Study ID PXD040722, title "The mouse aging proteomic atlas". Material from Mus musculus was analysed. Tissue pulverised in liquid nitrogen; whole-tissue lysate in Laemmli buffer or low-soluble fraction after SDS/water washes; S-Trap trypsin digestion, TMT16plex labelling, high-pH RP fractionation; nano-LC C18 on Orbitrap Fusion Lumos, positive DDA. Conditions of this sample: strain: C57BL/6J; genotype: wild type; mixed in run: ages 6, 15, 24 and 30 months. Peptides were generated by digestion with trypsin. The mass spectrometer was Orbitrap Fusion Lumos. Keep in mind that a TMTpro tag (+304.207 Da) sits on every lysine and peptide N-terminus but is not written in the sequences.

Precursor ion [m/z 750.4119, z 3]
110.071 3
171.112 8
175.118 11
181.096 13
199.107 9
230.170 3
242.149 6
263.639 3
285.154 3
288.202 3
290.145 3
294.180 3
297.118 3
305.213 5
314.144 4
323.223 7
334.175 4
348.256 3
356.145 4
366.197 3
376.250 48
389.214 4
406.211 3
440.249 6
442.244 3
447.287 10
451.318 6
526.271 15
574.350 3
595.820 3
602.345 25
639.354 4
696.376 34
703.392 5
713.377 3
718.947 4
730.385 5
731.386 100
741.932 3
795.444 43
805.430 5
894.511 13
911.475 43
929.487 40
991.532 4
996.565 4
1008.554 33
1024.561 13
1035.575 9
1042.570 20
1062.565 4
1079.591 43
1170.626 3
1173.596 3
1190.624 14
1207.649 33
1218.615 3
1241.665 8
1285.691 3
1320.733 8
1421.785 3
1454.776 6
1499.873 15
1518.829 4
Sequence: APEEPTIQANVVGIHVDR
Estimated confidence: 0.99
Modifications: only the fixed ones | Chemical formula: C92[13C]7H162N26[15N]2O31 | Calculated monoisotopic mass: 2248.2136 Da | Share of listed intensity explained: 87% | Bond coverage: 16 of 17 | Protein: Cell surface glycoprotein MUC18 (Mcam, Q8R2Y2) | Species: Mus musculus | Neutral mass: 2248.214 Da | Stretches of unproven order: P2-E3
Fragment matches:
| m/z | ion |
|---|---|
| 731.386 | b4 |
| 376.250 | b1 |
| 911.475 | b6-H2O |
| 795.444 | y7 |
| 1079.591 | y10 |
| 929.487 | b6 |
| 696.376 | y6 |
| 1008.554 | y9 |
| 1207.649 | y11 |
| 602.345 | b3 |
| 1042.570 | b7 |
| 526.271 | y4 |
| 1190.624 | y11-NH3 |
| 1024.561 | b7-H2O |
| 181.096 | internal-PT-H2O |
| 894.511 | y8 |
| 175.118 | y1 |
| 199.107 | internal-PT |
| 1320.733 | y12 |
| 171.112 | internal-GI |
| 1241.665 | b9 |
| 1454.776 | b11 |
| 440.249 | internal-PTIQ |
| 242.149 | internal-IQ |
| 305.213 | tag ion |
| 703.392 | a4 |
| 1518.829 | y14 |
| 639.354 | y5 |
| 991.532 | y9-NH3 |
| 389.214 | y3 |
| 1062.565 | y10-NH3 |
| 314.144 | internal-QAN |
| 356.145 | internal-PEE |
| 1170.626 | b8 |
| 348.256 | a1 |
| 290.145 | y2 |
| 263.639 | y4^2+ |
| 1421.785 | y13 |
| 595.820 | y11-NH3^2+ |
| 110.071 | imm. H |
| 713.377 | b4-H2O |
| 574.350 | a3 |
| 285.154 | internal-ANV |